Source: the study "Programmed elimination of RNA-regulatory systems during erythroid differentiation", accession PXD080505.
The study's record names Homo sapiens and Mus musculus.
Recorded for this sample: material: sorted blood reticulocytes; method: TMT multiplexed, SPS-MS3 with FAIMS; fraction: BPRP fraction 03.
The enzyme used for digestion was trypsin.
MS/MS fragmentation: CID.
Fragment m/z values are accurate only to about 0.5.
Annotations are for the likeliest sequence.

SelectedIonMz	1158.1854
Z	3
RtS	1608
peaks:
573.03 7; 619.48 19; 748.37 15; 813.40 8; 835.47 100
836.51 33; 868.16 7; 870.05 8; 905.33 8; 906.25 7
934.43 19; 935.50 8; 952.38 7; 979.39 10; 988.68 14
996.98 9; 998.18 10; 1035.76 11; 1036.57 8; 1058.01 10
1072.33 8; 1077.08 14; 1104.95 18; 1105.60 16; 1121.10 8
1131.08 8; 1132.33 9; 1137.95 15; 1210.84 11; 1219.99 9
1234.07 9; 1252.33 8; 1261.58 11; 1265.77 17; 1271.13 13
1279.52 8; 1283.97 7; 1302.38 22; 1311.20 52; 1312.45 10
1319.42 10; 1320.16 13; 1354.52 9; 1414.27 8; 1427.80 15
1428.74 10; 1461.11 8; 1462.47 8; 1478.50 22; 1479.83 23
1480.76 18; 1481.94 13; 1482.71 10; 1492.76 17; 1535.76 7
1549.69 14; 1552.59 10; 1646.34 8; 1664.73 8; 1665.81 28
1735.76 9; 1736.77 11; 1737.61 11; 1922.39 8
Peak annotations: y3 +ENK[+229.1629] (619.48); y4 +E (748.37); y5 +S (835.47); y6 +V (934.43); y7 +T (1035.76); y9 +TE (1265.77); y15(2+) (905.33); y17(2+) +GE (998.18); y21(2+) (1252.33); b12 (1478.50); b13 +G (1535.76); b14 +E (1664.73); b15 +A (1735.76); b18(2+) +GEA (996.98); b20(2+) +SQ (1104.95); b22(2+) +TE (1219.99); b24(2+) +TV (1319.42); b26(2+) +SE (1427.80); y5 isotope (836.51); y6 isotope (935.50); y7 isotope (1036.57); b15 isotope (1736.77)
Possible peptides:
1. ETTYMEQSHEELGEAGEASQTETVSEENK[+229.1629], probability 90%
Elemental formula: C139[13C]4H223N36[15N]O61S
Explained intensity: 42%
Backbone bonds with an ion: 12 of 28
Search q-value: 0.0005
Species: Mus musculus
Measured neutral mass: 3471.534 Da